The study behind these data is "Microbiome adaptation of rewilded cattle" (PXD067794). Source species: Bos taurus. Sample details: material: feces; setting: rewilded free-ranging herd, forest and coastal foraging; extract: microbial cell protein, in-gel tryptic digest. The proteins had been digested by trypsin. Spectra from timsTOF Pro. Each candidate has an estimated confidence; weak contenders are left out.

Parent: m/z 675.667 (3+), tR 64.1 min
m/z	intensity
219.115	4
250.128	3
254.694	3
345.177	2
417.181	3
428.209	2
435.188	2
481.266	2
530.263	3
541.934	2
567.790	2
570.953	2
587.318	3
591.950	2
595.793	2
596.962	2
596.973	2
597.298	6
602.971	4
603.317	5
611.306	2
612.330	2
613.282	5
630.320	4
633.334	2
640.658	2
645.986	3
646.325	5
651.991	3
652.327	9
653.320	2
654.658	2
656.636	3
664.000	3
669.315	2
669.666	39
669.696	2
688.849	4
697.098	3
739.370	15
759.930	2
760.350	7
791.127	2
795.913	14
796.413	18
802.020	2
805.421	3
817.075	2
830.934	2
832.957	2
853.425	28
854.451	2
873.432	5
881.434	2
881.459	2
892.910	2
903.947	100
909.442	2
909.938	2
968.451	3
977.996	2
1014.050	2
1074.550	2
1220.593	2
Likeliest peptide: AFTDLTRPYSLFSYS(+27.99)TK [0.50]; alternatively AFTDLTRPYSLFSYST(+27.99)K [0.30]; alternatively AFTDLTRPYSLFS(+27.99)YSTK [0.10]
Protein: Mucosal pentraxin (MPTX, Q3T166)
Position in protein: 58-74
Taxon: Bos taurus
Fragment ions, taking the likeliest candidate: y(5) (613.28) | y(6) (760.35) | y(7) (873.43) | y(10) (1220.59) | y(11)++ (688.85) | y(12)++ (739.37) | y(13)++ (795.91) | y(14)++ (853.43) | y(15)++ (903.95) | y(15)+++ (602.97) | y(16)+++ (651.99) | b(2) (219.12) | b(4) (435.19) | b(7) (805.42) | b(11)++ (633.33) | y(3)-H2O (345.18) | y(7)-H2O++ (428.21) | b(4)-H2O (417.18) | b(5)-H2O (530.26) | b(10)-H2O++ (567.79) | prec-H2O+++ (669.67) | y(13)++ iso1 (796.41)